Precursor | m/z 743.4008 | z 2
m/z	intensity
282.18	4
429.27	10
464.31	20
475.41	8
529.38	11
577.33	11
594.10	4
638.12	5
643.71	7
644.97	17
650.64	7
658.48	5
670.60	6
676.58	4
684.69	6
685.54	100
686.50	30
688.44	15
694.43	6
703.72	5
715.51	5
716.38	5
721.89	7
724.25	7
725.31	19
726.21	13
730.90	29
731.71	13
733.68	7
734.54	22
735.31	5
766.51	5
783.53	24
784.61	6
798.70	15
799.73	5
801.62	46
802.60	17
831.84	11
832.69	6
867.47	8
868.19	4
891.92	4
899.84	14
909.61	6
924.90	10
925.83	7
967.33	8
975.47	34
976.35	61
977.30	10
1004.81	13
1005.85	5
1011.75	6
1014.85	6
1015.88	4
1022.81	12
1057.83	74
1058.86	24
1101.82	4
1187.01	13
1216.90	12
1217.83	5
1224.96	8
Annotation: 475.41 = y4+, 670.60 = b7-H2O+, 685.54 = y6+, 686.50 = y6+ M+1, 688.44 = b7+, 734.54 = precursor-H2O++, 783.53 = b8-H2O+, 784.61 = b8-H2O+ M+1, 798.70 = y7+, 799.73 = y7+ M+1, 801.62 = b8+, 802.60 = b8+ M+1, 899.84 = y8+, 1011.75 = b10+, 1014.85 = y9+, 1015.88 = y9+ M+1, 1101.82 = y10+, 1216.90 = y11+, 1217.83 = y11+ M+1, 1224.96 = b12+
Peptide candidates:
* GLVDSDTLPINVSR (confidence 99%)
Modified residues: none
Formula: C63H108N18O23
Mass error: +2.4 ppm
Bonds covered: 8 of 13
Observed mass: 1484.787 Da
Residues whose order the peaks leave open: G1-V3, P9-I10, N11-V12, S13-R14

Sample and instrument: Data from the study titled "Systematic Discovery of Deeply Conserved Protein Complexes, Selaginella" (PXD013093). Species: Selaginella moellendorffii. The sample: run type: fraction series; material: green tissue; extract: native protein extract, size exclusion chromatography; fraction: SEC fraction 03. Protease for the digest: trypsin. Mass spectrometer: Orbitrap Fusion Lumos. Low-resolution MS/MS; allow 0.5 m/z on fragment masses.